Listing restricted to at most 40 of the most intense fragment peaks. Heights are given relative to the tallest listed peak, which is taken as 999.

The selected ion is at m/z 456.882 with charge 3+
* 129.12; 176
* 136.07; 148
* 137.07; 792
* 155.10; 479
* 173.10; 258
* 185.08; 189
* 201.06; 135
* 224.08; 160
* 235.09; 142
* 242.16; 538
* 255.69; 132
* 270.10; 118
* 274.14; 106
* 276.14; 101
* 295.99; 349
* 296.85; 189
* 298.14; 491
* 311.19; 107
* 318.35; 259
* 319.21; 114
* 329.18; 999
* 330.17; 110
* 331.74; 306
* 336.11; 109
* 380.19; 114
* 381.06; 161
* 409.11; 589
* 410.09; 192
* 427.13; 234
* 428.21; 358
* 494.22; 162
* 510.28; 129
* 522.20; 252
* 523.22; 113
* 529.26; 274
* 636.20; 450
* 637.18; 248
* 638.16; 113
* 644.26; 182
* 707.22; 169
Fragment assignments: 155.10 y1 | 242.16 y2 | 329.18 y3 | 428.21 y4 | 529.26 y5 | 644.26 y6 | 427.13 b3 | 137.07 y1-H2O | 224.08 y2-H2O | 311.19 y3-H2O | 409.11 b3-H2O | 522.20 b4-H2O | 636.20 b5-H2O | 707.22 b6-H2O | 410.09 b3-H2O 13C | 523.22 b4-H2O 13C
Sequences that fit:
- EC[+57.0215]HLNADTVSSK[+8.0142]: 0.99
Modified residues: carbamidomethylation on C2 and a heavy SILAC label on K12
Molecular formula: C48[13C]6H89N15[15N]2O22S
Theoretical neutral mass: 1367.6231 Da
Bond coverage: 7 of 11
Observed mass: 1367.624 Da
Order not fixed by the main ion series: E1-H3, L4-A6

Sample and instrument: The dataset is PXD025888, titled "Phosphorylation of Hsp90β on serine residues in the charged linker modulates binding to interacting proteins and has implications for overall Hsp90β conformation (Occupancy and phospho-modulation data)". The sample analysed here came from Homo sapiens. MS/MS acquired on Orbitrap Fusion. Fragments were measured at unit resolution, so match them within 0.5 m/z.